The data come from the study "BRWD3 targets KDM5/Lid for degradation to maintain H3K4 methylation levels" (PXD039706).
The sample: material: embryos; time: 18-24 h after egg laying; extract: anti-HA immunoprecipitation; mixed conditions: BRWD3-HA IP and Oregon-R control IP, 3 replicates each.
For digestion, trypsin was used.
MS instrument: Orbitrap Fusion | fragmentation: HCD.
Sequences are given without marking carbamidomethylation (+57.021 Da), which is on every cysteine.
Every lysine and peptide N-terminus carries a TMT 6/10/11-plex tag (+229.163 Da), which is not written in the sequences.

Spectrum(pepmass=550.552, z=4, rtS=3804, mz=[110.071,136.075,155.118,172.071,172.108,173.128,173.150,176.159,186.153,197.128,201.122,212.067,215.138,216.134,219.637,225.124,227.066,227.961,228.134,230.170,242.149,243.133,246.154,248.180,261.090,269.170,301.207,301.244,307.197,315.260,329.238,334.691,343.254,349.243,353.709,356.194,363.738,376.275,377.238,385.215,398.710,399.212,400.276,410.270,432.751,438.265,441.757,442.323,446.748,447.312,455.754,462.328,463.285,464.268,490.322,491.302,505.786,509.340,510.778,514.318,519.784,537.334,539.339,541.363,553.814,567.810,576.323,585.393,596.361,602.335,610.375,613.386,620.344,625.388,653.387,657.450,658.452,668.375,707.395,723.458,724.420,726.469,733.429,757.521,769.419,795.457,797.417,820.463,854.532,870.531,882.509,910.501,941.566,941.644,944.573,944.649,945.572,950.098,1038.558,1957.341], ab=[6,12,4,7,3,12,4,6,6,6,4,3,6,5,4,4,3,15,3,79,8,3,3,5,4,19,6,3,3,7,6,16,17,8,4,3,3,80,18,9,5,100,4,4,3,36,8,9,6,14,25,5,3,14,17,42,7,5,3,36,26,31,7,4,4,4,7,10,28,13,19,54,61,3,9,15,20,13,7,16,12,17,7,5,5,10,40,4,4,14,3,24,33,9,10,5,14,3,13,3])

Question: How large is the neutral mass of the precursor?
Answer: From (m/z − 1.00728) × 4 we get 2198.179 Da.

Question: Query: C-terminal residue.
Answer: K (lysine).

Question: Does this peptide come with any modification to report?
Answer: No, none.

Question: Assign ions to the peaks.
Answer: y1+ (376.28), y2+ (491.30), y2++ (246.15), y3+ (620.34), y4+ (733.43), y5+ (820.46), b1+ (301.21), b2+ (438.27), b2++ (219.64), b3+ (537.33), b3++ (269.17), b4+ (668.38), b4++ (334.69), b5+ (797.42), b5++ (399.21), b6+ (910.50), b6++ (455.75), b7+ (1038.56), b7++ (519.78), b8++ (576.32), y3-H2O+ (602.34), b6-H2O++ (446.75), b7-H2O++ (510.78), b8-NH3++ (567.81), a2+ (410.27), a3+ (509.34), a5+ (769.42), a6+ (882.51), int. NG (172.07), int. SI-CO (173.13), int. SI (201.12), int. EI-CO (215.14), int. EI-H2O (225.12), int. LN (228.13), int. IQ (242.15), int. EI (243.13), int. ME (261.09), int. QLN (356.19), immonium H (110.07), tag ion (230.17)

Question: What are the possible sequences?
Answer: AHVMEIQLNGGSIEDK
How sure: very high

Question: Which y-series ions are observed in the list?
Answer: y1, y2, y3, y4 and y5.

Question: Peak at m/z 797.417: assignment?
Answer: The identity of the m/z 797.417 peak is b5+: the first 5 residues (AHVME), charge 1+.

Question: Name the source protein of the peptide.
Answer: Large ribosomal subunit protein uL3 (RpL3, O16797), residues 178 to 193 (not unique: other genes encoding it, 2).